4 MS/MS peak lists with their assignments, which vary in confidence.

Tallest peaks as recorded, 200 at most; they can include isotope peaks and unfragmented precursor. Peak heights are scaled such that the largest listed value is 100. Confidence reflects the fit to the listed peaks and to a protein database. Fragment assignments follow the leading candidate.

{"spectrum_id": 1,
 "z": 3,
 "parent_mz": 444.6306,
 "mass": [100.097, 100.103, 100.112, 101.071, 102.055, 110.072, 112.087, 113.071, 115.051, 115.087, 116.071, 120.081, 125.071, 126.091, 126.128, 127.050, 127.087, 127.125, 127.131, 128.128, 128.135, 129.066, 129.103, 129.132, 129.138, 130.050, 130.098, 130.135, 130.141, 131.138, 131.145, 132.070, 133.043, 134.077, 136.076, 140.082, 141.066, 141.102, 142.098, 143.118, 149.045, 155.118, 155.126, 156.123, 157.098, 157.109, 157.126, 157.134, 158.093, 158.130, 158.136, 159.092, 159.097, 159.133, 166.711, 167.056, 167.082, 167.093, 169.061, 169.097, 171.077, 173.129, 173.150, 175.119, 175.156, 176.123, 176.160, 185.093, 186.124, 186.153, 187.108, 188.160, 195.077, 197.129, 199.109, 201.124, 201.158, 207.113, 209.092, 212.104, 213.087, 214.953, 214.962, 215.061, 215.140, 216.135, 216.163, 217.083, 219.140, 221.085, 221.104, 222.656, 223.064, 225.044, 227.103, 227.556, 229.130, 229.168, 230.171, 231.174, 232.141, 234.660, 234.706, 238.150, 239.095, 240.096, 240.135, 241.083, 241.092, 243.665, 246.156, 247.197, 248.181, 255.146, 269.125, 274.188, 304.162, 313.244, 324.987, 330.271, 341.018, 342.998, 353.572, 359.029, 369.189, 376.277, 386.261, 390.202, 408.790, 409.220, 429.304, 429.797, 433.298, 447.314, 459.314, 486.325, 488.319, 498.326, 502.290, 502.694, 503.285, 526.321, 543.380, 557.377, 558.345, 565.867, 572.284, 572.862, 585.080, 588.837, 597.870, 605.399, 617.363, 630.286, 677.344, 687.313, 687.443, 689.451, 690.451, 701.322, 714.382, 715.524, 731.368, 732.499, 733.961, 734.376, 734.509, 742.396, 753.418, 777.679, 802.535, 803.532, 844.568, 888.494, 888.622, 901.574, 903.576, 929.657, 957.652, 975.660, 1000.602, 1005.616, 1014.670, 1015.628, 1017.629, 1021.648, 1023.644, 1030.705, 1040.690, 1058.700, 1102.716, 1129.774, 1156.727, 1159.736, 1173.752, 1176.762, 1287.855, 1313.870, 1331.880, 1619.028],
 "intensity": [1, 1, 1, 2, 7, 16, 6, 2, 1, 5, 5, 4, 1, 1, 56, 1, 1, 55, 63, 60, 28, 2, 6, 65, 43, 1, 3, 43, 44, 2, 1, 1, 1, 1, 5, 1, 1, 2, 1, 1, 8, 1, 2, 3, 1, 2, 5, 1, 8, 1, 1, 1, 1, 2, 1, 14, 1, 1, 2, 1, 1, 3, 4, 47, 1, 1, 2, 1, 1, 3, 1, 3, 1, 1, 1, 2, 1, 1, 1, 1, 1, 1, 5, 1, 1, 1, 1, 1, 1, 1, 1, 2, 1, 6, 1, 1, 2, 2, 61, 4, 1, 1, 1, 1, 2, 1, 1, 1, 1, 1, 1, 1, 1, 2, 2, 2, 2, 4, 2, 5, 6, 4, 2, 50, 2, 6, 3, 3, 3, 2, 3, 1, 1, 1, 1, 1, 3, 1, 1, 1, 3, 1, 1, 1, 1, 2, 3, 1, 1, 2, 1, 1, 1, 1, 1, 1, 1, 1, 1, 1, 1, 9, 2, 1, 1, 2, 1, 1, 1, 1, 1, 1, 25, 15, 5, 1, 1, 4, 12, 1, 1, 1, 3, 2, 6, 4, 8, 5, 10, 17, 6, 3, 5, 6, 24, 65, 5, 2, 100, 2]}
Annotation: 102.055: immonium E, 112.087: immonium R-NH3, 126.128: tag reporter, 127.125: tag reporter, 127.131: tag reporter, 128.128: tag reporter, 128.135: tag reporter, 129.132: tag reporter, 129.138: tag reporter, 130.135: tag reporter, 130.141: tag reporter, 131.138: tag reporter, 131.145: tag reporter, 157.109: y1-H2O, 158.093: y1-NH3, 175.119: y1, 176.123: y1 13C, 230.171: cleaved tag, 231.174: cleaved tag 13C, 274.188: y2, 330.271: a1, 488.319: y4, 617.363: y5, 715.524: b2, 844.568: b3, 929.657: a4, 957.652: b4, 1030.705: a5, 1040.690: b5-H2O, 1058.700: b5, 1331.880: precursor
Assignment: K[TMT6plex]K[TMT6plex]EITVR
Posterior probability: 0.60
Also possible: another sequence or form (0.40)

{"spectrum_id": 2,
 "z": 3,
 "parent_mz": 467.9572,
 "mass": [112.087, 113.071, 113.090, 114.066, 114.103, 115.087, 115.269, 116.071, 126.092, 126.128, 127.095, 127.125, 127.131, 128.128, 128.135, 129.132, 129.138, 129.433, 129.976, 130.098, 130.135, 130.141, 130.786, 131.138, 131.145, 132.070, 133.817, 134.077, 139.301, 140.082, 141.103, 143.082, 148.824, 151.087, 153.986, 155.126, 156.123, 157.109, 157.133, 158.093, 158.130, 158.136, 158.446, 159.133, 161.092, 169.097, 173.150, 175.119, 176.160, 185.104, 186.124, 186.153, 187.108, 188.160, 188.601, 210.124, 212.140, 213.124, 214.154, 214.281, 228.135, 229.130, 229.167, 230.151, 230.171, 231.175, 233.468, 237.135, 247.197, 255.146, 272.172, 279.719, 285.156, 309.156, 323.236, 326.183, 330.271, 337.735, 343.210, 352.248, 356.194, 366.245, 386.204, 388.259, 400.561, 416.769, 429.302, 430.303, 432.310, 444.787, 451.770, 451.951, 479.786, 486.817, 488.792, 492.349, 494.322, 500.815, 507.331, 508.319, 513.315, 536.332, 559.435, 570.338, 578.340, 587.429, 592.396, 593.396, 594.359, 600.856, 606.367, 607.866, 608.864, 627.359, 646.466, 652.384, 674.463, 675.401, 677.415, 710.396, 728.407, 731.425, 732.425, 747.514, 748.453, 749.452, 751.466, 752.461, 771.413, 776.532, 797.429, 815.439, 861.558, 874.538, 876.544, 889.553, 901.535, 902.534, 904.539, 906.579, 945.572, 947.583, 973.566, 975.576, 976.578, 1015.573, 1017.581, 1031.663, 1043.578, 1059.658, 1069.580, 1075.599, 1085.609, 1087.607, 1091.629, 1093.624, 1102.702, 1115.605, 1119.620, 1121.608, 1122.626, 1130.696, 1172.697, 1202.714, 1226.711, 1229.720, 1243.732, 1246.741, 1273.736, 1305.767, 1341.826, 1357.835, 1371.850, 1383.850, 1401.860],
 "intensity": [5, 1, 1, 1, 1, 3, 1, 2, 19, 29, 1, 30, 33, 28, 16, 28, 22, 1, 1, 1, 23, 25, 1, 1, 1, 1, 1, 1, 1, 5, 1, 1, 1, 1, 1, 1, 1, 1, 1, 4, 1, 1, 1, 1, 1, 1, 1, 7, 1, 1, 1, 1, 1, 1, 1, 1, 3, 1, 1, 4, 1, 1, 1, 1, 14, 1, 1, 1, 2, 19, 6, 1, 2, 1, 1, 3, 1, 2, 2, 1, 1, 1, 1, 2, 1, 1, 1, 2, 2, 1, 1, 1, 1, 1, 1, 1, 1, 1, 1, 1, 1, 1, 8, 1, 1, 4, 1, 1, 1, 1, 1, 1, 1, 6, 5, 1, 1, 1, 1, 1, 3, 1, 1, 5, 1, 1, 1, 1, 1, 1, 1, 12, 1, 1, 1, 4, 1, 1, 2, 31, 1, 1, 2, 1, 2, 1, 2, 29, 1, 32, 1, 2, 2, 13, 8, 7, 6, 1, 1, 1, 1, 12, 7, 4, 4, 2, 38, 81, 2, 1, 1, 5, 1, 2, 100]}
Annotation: 112.087: immonium R-NH3, 113.090: immonium R-NH3 13C, 126.092: immonium K(ac)-NH3, 126.128: tag reporter, 127.095: immonium K(ac)-NH3 13C, 127.125: tag reporter, 127.131: tag reporter, 128.128: tag reporter, 128.135: tag reporter, 129.132: tag reporter, 129.138: tag reporter, 130.135: tag reporter, 130.141: tag reporter, 131.138: tag reporter, 131.145: tag reporter, 157.109: y1-H2O, 158.093: y1-NH3, 175.119: y1, 230.171: cleaved tag, 231.175: cleaved tag 13C, 255.146: y2-NH3, 272.172: y2, 285.156: int GGK[Acetyl], 326.183: y3-NH3, 337.735: b2 2+, 343.210: y3, 356.194: y7-NH3 2+, 386.204: int TGGK[Acetyl], 388.259: b3 2+, 416.769: b4 2+, 513.315: y4, 559.435: a1, 570.338: y5, 587.429: b1, 627.359: y6, 646.466: a2, 674.463: b2, 710.396: y7-H2O, 728.407: y7, 747.514: a3, 797.429: y8-H2O, 815.439: y8, 861.558: a5, 889.553: b5, 1031.663: a6, 1059.658: b6, 1102.702: a7, 1130.696: b7, 1401.860: precursor
Assignment: [TMT6plex]-K[TMT6plex]STGGK[Acetyl]APR
Posterior probability: 0.90
Matched intensity: 66%

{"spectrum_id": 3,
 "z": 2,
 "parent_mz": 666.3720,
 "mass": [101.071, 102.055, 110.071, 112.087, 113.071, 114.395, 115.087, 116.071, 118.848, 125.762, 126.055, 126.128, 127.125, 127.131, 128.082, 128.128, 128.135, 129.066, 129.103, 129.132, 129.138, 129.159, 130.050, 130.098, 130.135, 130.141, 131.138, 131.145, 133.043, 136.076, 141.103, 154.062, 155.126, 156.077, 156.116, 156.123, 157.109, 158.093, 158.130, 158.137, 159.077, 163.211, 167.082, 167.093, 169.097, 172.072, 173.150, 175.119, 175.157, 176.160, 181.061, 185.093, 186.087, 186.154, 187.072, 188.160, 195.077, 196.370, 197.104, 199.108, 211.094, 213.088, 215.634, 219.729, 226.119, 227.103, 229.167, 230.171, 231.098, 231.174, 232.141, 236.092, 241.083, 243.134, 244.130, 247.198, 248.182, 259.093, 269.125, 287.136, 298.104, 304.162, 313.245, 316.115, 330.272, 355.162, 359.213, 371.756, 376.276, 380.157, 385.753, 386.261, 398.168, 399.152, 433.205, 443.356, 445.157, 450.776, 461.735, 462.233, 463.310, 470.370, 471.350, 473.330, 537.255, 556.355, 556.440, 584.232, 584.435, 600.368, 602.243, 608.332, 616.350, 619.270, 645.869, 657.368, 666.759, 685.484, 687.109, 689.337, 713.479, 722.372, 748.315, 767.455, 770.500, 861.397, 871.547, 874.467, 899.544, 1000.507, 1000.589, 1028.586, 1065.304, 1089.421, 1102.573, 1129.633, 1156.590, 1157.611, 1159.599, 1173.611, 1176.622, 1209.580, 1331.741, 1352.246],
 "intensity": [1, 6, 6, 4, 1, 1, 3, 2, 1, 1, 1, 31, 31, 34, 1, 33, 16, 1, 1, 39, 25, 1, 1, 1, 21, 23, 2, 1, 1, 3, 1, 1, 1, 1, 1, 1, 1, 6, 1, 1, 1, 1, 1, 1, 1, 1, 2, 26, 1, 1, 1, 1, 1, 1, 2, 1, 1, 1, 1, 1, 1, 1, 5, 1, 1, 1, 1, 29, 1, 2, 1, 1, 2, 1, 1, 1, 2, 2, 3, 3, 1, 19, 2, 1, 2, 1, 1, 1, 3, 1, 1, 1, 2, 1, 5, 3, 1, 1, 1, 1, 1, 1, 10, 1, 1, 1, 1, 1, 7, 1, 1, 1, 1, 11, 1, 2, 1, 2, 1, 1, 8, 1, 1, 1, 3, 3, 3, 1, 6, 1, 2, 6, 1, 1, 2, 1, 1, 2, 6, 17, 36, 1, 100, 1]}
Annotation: 102.055: immonium E, 112.087: immonium R-NH3, 126.128: tag reporter, 127.125: tag reporter, 127.131: tag reporter, 128.128: tag reporter, 128.135: tag reporter, 129.132: tag reporter, 129.138: tag reporter, 130.135: tag reporter, 130.141: tag reporter, 131.138: tag reporter, 131.145: tag reporter, 157.109: y1-H2O, 158.093: y1-NH3, 175.119: y1, 230.171: cleaved tag, 231.174: cleaved tag 13C, 287.136: y2-NH3, 298.104: int EGE-H2O, 304.162: y2, 316.115: int EGE, 330.272: a1, 385.753: b5 2+, 433.205: y3, 443.356: a2, 445.157: int EGEE, 471.350: b2, 556.440: a3, 584.435: b3, 602.243: y5-NH3, 619.270: y5, 657.368: precursor-H2O 2+, 685.484: a4, 713.479: b4, 748.315: y6, 770.500: b5, 861.397: y7, 871.547: a6, 899.544: b6, 1000.589: a7, 1028.586: b7, 1331.741: precursor
Assignment: [TMT6plex]-KLLEGEEER
Posterior probability: 0.55
Also possible: K[TMT6plex]LLEGEEER (0.35)

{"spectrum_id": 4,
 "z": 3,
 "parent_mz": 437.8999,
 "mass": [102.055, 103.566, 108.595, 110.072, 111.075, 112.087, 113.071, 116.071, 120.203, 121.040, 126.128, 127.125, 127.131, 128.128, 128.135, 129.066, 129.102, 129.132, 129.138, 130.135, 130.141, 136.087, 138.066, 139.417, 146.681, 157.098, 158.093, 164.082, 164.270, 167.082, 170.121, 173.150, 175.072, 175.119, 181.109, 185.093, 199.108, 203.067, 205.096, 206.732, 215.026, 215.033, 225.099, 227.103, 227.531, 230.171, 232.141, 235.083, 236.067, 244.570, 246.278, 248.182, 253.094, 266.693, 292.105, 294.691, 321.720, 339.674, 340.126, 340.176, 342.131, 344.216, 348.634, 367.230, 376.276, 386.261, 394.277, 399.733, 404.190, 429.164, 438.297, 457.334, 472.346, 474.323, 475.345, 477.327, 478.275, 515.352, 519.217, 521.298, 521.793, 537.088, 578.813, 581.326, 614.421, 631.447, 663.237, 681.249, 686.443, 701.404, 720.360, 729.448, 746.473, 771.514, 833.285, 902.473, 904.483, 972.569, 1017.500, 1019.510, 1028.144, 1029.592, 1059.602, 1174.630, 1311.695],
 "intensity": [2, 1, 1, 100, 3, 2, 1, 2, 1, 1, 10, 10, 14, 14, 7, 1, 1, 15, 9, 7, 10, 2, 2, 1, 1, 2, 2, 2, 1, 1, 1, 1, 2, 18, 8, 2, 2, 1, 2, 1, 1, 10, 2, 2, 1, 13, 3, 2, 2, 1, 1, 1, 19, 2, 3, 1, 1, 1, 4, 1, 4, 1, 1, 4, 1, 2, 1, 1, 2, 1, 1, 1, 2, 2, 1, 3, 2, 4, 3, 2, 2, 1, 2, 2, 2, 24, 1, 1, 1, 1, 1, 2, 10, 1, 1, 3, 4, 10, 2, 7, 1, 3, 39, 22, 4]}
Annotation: 102.055: immonium E, 110.072: immonium H, 111.075: immonium H 13C, 112.087: immonium R-NH3, 126.128: tag reporter, 127.125: tag reporter, 127.131: tag reporter, 128.128: tag reporter, 128.135: tag reporter, 129.132: tag reporter, 129.138: tag reporter, 130.135: tag reporter, 130.141: tag reporter, 157.098: int SP-CO, 158.093: y1-NH3, 167.082: int SP-H2O, 175.072: int DS-CO, 175.119: y1, 185.093: int SP, 199.108: int PE-CO, 203.067: int DS, 225.099: a2, 227.103: int PE, 230.171: cleaved tag, 235.083: b2-H2O, 253.094: b2, 266.693: y2 2+, 340.126: b3, 342.131: int PED, 429.164: int DSPE, 457.334: int VK[TMT6plex], 478.275: y6-NH3 2+, 515.352: y2-NH3, 521.298: y7-H2O 2+, 521.793: y7-NH3 2+, 578.813: y8-H2O 2+, 614.421: y3-NH3, 631.447: y3, 663.237: b6-H2O, 681.249: b6, 701.404: int EDVK[TMT6plex], 729.448: y4-NH3, 746.473: y4, 972.569: y6, 1059.602: y7, 1174.630: y8, 1311.695: precursor
Assignment: HDSPEDVK[TMT6plex]R
Posterior probability: 0.99
Matched intensity: 80% | From protein: Stress-induced-phosphoprotein 1 (STIP1, P31948)

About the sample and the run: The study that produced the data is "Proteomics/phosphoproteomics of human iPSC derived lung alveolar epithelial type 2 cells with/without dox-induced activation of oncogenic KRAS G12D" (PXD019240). Source organism: Homo sapiens. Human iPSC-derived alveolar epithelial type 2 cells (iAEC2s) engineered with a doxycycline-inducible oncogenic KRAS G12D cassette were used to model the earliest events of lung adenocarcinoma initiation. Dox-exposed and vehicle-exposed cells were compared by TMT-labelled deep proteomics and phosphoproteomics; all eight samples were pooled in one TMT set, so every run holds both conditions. Proteolytic enzyme: trypsin. The instrument was Q Exactive HF-X. Fragment m/z values are singly charged equivalents where a charge could be assigned, and as recorded otherwise.